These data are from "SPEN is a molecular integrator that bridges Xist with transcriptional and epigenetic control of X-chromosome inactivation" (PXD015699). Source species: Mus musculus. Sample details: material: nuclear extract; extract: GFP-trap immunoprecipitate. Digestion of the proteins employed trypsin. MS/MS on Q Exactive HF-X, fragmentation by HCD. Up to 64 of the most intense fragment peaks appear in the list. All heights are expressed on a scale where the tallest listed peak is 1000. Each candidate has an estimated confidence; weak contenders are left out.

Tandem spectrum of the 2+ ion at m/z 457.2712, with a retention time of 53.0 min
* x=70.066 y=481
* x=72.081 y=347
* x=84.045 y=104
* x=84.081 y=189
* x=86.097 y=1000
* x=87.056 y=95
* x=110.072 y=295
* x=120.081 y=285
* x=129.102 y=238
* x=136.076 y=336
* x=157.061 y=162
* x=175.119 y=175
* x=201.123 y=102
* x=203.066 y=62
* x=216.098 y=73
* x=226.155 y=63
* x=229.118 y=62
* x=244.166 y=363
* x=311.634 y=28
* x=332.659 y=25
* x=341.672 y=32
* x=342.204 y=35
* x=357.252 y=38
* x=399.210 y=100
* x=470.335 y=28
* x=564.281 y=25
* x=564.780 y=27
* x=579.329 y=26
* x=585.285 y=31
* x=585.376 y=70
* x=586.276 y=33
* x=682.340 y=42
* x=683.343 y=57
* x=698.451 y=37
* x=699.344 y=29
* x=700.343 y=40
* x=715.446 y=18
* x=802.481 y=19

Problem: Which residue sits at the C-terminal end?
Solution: The residue is lysine (K).

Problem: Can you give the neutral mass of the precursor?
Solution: By the relation M = (m/z − 1.00728) × 2, M is 912.528 Da.

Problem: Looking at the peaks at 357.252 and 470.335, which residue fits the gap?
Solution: Measured gap 113.083 versus residue mass 113.084: a match to leucine or isoleucine (L/I).

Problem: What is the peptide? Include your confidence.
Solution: NTIDLLPK 99%

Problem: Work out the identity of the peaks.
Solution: {"immonium P": 70.066, "immonium K-NH3": 84.081, "immonium L/I": 86.097, "a1": 87.056, "y1-H2O": 129.102, "int ID-CO": 201.123, "b2": 216.098, "y2-H2O": 226.155, "int ID": 229.118, "y2": 244.166, "int IDL": 342.204, "y3": 357.252, "y4": 470.335, "y6": 698.451}

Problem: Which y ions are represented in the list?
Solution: y2, y3, y4 and y6.